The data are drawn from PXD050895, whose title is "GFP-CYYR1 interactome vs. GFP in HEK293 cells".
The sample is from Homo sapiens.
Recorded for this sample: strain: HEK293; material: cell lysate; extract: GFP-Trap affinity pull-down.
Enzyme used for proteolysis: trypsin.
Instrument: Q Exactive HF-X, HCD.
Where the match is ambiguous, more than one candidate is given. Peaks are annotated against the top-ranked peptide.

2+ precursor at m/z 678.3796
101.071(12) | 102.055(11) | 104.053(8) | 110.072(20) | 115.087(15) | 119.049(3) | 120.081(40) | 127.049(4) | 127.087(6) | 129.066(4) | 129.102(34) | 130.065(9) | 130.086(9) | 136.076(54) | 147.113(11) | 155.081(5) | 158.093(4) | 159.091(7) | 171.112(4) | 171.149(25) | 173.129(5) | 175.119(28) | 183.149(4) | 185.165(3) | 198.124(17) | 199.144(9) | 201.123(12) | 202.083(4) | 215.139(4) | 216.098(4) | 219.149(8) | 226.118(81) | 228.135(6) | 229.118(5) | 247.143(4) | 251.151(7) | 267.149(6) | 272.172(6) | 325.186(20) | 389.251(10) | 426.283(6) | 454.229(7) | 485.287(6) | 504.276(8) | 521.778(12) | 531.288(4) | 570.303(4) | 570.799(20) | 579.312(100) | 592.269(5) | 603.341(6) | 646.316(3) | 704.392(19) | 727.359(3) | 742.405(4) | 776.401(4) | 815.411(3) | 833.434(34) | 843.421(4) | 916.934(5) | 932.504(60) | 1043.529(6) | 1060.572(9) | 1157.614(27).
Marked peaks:
y1 +R	175.119
y3 +TL	389.251
y4 +D	504.276
y5 +V	603.341
y6 +T	704.392
y7 +E	833.434
y8 +V	932.504
y9 +Q	1060.572
y10 +P	1157.614
y10(2+)	579.312
b2 +VV	199.144
y1-NH3	158.093
y9-NH3	1043.529
y9-H2O(2+)	521.778
y10-H2O(2+)	570.303
y10-NH3(2+)	570.799
a2	171.149
int. TV-CO	173.129
int. PQ-CO	198.124
int. TV	201.123
int. TL	215.139
int. PQ	226.118
int. QV	228.135
int. VE	229.118
int. VPQ	325.186
int. PQVE	454.229
Imm-Q	101.071
Imm-E	102.055
Best match: VVPQVETVDTLR (almost certain)
Modified residues: none; Elemental formula: C59H102N16O20; Calculated monoisotopic mass: 1354.7456 Da; Error: -0.7 ppm; Intensity explained: 63%; Backbone bonds with an ion: 9 of 11; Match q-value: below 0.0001; Protein: Mitogen-activated protein kinase kinase kinase 4 (MAP3K4, Q9Y6R4); Residues: 927-938; Taxon: Homo sapiens; Precursor neutral mass: 1354.745 Da